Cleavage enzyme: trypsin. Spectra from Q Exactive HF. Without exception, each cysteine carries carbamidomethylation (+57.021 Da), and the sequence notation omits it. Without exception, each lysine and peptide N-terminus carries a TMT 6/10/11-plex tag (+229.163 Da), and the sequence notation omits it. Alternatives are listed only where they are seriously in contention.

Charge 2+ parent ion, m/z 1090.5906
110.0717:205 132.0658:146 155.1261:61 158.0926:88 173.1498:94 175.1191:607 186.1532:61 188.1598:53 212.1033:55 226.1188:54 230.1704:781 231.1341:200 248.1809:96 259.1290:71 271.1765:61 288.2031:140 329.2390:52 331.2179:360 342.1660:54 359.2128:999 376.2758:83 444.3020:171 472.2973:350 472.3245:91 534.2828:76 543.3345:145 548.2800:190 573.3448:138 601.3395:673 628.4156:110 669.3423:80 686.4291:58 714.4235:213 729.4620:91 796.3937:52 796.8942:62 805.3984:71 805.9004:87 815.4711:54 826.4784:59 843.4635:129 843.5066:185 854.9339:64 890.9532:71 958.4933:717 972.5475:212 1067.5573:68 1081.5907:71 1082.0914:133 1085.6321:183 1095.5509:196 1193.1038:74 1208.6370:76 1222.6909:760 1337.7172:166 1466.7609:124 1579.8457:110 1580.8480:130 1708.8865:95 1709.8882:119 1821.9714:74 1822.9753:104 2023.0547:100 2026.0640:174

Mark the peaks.
immonium H (110.0717); y1-NH3 (158.0926); y1 (175.1191); intact tag (230.1704); y2-NH3 (271.1765); y2 (288.2031); a1 (331.2179); b1 (359.2128); a2 (444.3020); b2 (472.2973); y4 (472.3245); a3 (573.3448); b3 (601.3395); y6 (628.4156); b9²⁺ (669.3423); a4 (686.4291); b4 (714.4235); y7 (729.4620); b12-H2O²⁺ (796.3937); b12-H2O²⁺ M+1 (796.8942); b12²⁺ (805.3984); b12²⁺ M+1 (805.9004); a5 (815.4711); y8-NH3 (826.4784); b5 (843.4635); y8 (843.5066); b13²⁺ (854.9339); b6 (958.4933); y9 (972.5475); a7 (1067.5573); prec-H2O²⁺ (1081.5907); prec-H2O²⁺ M+1 (1082.0914); y10 (1085.6321); b7 (1095.5509); b8 (1208.6370); y11 (1222.6909); y12 (1337.7172); y13 (1466.7609); y14 (1579.8457); y14 M+1 (1580.8480); y16 (1821.9714); y16 M+1 (1822.9753)

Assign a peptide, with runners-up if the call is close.
* EIELEDHIENTGVALIR (0.99)

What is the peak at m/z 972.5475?
The ion at m/z 972.5475 is y9, corresponding to the last 9 residues (ENTGVALIR), charge 1+.

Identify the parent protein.
Chaperonin GroEL (groEL, P22879), residues 58 to 74; number of other genes with the same peptide: 1.

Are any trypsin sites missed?
None were missed.

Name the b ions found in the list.
b1, b2, b3, b4, b5, b6, b7, b8, b9, b12 and b13.